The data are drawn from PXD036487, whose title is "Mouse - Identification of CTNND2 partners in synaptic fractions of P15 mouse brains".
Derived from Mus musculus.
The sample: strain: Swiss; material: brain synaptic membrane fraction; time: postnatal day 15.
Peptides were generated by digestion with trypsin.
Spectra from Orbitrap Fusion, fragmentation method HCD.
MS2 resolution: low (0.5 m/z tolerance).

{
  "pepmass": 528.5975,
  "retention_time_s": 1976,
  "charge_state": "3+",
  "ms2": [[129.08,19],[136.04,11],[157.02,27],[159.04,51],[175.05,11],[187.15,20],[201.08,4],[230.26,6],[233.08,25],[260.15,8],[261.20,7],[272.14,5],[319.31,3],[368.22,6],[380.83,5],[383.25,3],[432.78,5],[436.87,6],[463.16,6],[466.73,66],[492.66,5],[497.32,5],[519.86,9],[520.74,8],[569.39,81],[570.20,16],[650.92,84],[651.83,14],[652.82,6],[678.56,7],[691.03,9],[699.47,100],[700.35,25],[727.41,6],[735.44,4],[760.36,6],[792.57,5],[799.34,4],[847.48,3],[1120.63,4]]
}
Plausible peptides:
* SVPYGSEEYLQRR: very strong, 99%
Formula: C69H106N20O23
Backbone bonds with an ion: 8 of 12
Neutral mass: 1582.771 Da
Peak annotations: y1 = 175.05 | y3 2+ = 230.26 | y5 = 735.44 | y5 2+ = 368.22 | y6 2+ = 432.78 | y7 2+ = 497.32 | y9 2+ = 569.39 | y10 2+ = 650.92 | y11 2+ = 699.47 | y11 3+ = 466.73 | b2 = 187.15 | y1-H2O = 157.02 | y6-NH3 = 847.48 | y9-NH3 = 1120.63 | a2 = 159.04 | immonium Y = 136.04